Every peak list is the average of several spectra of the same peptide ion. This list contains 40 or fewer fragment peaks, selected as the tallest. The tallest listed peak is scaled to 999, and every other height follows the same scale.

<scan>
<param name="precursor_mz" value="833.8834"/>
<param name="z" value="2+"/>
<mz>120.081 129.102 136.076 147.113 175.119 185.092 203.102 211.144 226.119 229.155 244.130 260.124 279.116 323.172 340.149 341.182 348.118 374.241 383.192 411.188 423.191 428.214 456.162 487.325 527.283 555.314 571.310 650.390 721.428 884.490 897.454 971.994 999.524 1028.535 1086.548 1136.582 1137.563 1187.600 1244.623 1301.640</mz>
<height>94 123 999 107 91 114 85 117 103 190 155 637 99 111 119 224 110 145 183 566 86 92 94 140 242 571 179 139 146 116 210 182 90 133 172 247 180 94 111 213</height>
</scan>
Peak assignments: imm. Y (136.076); y12 (1301.640); y9 (1086.548); y6 (721.428); y3 (374.241); y4 (487.325); y5 (650.390); y1-18 (129.102); y7 (884.490); y11 (1244.623); b3-18 (348.118); y1 (147.113); y10 (1187.600); y8 (999.524)
First choice: DSYGGTSDYAYLNLK 99%
Calculated monoisotopic mass: 1665.7522 Da
Share of listed intensity explained: 35%

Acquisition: Source organism: Escherichia coli. The fragments were produced by HCD.